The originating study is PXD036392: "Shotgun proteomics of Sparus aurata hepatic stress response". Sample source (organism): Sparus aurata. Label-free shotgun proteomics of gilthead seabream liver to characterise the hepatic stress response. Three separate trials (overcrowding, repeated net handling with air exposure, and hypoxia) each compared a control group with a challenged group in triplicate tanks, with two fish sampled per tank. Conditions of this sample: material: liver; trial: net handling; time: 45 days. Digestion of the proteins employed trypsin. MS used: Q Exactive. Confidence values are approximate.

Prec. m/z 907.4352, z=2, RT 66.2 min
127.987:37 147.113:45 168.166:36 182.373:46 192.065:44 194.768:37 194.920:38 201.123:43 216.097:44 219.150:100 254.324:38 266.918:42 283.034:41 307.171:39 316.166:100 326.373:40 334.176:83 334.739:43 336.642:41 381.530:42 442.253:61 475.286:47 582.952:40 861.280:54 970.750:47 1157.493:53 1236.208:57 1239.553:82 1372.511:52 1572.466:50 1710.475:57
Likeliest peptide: FVSLQSTDC[Carbamidomethyl]TAESIQK
Confidence: 0.90
Modified residues: carbamidomethylation on C9
Calculated mass: 1812.8564 Da
Intensity explained: 29%
Source protein: Snurportin-1 (SNUPN, A0A671V7E9)
Position in protein: 244-259
Protein's organism: Sparus aurata
Order taken from the database: F1-S3, L4-Q5, S6-E12, S13-Q15
Labelled peaks:
- a2, 219.150
- b3-H2O, 316.166
- b3, 334.176
- y11, 1239.553
- y4, 475.286
- y1, 147.113